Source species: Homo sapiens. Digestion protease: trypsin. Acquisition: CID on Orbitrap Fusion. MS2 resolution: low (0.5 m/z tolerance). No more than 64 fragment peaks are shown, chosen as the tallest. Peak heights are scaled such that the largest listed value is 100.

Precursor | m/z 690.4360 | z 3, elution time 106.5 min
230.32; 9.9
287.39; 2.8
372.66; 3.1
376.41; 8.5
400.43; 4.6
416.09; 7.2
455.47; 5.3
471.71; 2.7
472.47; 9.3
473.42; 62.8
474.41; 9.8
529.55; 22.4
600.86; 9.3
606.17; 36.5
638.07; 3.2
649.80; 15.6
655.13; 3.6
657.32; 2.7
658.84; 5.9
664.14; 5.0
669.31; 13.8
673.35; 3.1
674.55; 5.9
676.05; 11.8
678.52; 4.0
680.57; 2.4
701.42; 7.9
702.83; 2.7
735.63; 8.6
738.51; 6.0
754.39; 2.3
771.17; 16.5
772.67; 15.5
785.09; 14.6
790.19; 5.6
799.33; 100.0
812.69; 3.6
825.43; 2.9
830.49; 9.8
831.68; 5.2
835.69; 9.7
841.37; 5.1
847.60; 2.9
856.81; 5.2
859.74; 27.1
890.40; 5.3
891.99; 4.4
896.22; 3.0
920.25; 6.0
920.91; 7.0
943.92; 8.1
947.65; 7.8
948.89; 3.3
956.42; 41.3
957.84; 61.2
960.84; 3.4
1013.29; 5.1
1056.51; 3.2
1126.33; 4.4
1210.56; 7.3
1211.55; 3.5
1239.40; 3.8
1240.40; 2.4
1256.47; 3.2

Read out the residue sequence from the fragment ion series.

With m/z 690.4360 and charge 3+, the precursor has a neutral mass of 2068.286 Da.

The y-ion series, read from the C-terminus, with a start of 19.018 (water plus a proton):
y1 376.41: +357.39 = K(+229.16)
y2 473.42: +97.01 = P
y3 830.49: +357.07 = K(+229.16)
y4 943.92: +113.43 = L/I
The last y ion falls 1125.37 short of MH+, which corresponds to an unread stretch

Take a proton (1.007) as the start and read the b series from the N-terminus:
b1 287.39: +286.38 = G with the terminal +229.16
b2 400.43: +113.04 = L/I
b3 529.55: +129.12 = E
b5 701.42: +171.87 = a gap that could be A + T, or D + G
b6 772.67: +71.25 = A
b7 859.74: +87.07 = S
b8 956.42: +96.68 = P

b 956.42 plus y 943.92 differs from the neutral mass plus two protons by 169.96 = a gap that could be A + V, or G + L/I

What the steps support is [TMT6plex]-GLE(171.87 Da)ASP(169.96 Da)LK[TMT6plex]PK[TMT6plex]; they leave the rest open. Each L may be isoleucine.

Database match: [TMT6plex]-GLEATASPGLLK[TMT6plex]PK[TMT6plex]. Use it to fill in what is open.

Gap 171.87 -> AT (172.085)
Gap 169.96 -> GL (170.106)
Total: 2068.286 Da calculated, 2068.286 Da from the precursor.

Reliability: very high, 99%
Matched peaks: y1 (376.41), y2 (473.42), y3 (830.49), y3++ (416.09), y4 (943.92), y4++ (472.47), y7++ (606.17), y8++ (649.80), y10++ (735.63), y11++ (771.17), y12++ (835.69), b1 (287.39), b2 (400.43), b3 (529.55), b5 (701.42), b6 (772.67), b7 (859.74), b8 (956.42), b12++ (799.33), b13++ (847.60), y2-H2O (455.47), y3-H2O (812.69), y9-H2O++ (676.05), y2 isotope (474.41), y3 isotope (831.68)